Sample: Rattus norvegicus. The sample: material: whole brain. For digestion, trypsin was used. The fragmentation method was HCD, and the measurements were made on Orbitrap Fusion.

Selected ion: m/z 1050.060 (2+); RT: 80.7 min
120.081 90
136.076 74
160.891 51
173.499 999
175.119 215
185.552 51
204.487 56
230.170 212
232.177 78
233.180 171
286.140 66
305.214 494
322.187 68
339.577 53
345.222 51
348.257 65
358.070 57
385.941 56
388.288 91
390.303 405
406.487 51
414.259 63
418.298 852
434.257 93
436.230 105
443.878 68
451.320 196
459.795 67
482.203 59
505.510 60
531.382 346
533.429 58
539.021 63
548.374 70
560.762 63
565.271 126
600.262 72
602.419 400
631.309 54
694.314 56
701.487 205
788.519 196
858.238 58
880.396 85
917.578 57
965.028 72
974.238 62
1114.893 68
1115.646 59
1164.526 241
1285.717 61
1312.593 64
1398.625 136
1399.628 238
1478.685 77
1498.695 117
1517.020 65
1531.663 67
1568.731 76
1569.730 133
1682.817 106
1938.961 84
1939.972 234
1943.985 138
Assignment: [TMTpro]-IIAVSFPSTANEENFR (secure, 99%)
PTMs: a TMTpro tag on the N-terminus
Formula: C88[13C]7H148N22[15N]2O29
Cleavages seen: 11 of 15
Order not shown by the fragments: P7-N11
Peak labels: 175.119 (y1), 322.187 (y2), 436.230 (y3), 565.271 (y4), 694.314 (y5), 1164.526 (y10), 1398.625 (y12), 1568.731 (y14), 418.298 (b1), 531.382 (b2), 602.419 (b3), 701.487 (b4), 788.519 (b5), 917.578 (b6-H2O), 390.303 (a1), 286.140 (internal PST), 600.262 (internal PSTANE), 120.081 (imm(F)), 305.214 (tag ion), 1569.730 (y14 M+1)